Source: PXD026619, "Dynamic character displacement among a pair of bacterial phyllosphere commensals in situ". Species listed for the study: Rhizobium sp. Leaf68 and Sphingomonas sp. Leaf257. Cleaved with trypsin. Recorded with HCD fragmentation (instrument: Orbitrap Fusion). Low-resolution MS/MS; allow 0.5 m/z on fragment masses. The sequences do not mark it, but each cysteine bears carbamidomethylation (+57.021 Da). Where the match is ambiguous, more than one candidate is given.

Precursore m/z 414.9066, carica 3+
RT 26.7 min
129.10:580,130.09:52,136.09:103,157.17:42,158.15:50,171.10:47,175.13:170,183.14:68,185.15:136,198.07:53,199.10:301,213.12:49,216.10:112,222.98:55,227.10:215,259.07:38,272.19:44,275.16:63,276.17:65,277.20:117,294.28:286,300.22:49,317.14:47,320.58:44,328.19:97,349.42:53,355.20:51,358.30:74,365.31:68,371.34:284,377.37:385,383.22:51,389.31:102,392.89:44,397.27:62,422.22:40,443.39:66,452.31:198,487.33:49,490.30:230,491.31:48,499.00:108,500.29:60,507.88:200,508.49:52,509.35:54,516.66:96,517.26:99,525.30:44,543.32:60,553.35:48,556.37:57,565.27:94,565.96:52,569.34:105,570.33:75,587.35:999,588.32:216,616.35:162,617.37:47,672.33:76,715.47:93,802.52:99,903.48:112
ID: LPETSKPTLTR (confidence 99%)
Mods: none
Elemental formula: C54H95N15O18
Precursor error: +0.0 ppm
Bond coverage: 10 of 10
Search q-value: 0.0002
From protein: Probable cytosol aminopeptidase (pepA, A0ABU5LL30)
Protein positions: 136-146
Measured neutral mass: 1241.698 Da
Residues the ladder does not order: none
What each peak is: y1-NH3 158.15, y1 175.13, a2 183.14, y2 276.17, y5(2+) 294.28, y6(2+) 358.30, y3-H2O or y10-H2O(3+) 371.34, b7(2+) 377.37, y3 389.31, y8(2+) 452.31, y4 490.30, y4 isotope 491.31, y9-H2O(2+) 507.88, y9(2+) 517.26, y10(2+) 565.27, y5-H2O 569.34, y5 587.35, y5 isotope 588.32, y6 715.47, y7 802.52, y8 903.48